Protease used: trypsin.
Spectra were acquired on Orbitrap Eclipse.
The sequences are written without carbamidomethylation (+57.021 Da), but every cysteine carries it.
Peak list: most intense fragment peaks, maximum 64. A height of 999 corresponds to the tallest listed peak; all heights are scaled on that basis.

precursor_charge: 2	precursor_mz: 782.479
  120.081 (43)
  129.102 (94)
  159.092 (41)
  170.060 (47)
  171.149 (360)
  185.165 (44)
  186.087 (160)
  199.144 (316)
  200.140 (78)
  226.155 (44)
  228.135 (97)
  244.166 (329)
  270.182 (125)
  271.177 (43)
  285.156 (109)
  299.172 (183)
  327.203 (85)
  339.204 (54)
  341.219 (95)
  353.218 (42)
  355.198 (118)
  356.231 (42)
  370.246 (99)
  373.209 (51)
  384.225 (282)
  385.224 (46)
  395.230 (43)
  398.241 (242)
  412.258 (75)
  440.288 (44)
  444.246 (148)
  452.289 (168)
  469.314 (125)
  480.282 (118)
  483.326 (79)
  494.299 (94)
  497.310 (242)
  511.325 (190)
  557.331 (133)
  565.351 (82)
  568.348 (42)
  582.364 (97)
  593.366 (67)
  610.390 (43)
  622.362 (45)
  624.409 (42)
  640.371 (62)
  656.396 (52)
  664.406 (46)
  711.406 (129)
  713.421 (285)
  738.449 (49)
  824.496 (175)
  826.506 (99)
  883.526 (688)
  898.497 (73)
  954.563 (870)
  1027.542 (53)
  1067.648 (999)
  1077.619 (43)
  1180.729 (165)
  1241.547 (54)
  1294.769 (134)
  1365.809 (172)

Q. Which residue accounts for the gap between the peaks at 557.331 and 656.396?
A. gap=99.065; residue=valine (V); residue mass=99.068

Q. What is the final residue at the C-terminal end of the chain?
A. Residue: lysine (K).

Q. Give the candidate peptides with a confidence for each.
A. VVANILAGLGVIAEPK (secure, 99%)

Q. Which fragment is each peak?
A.
  244.166 y2
  373.209 y3
  444.246 y4
  557.331 y5
  656.396 y6
  713.421 y7
  826.506 y8
  883.526 y9
  954.563 y10
  1067.648 y11
  1180.729 y12
  1294.769 y13
  1365.809 y14
  199.144 b2
  270.182 b3
  384.225 b4
  497.310 b5
  610.390 b6
  738.449 b8
  129.102 y1-H2O
  226.155 y2-H2O
  355.198 y3-H2O
  480.282 b5-NH3
  593.366 b6-NH3
  664.406 b7-NH3
  171.149 a2
  356.231 a4
  469.314 a5
  186.087 int. AN
  200.140 int. NI-CO
  228.135 int. NI
  285.156 int. VAN
  299.172 int. ANI
  327.203 int. GLGV
  341.219 int. NIL
  398.241 int. VANI
  412.258 int. ANIL

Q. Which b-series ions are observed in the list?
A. b2, b3, b4, b5, b6 and b8.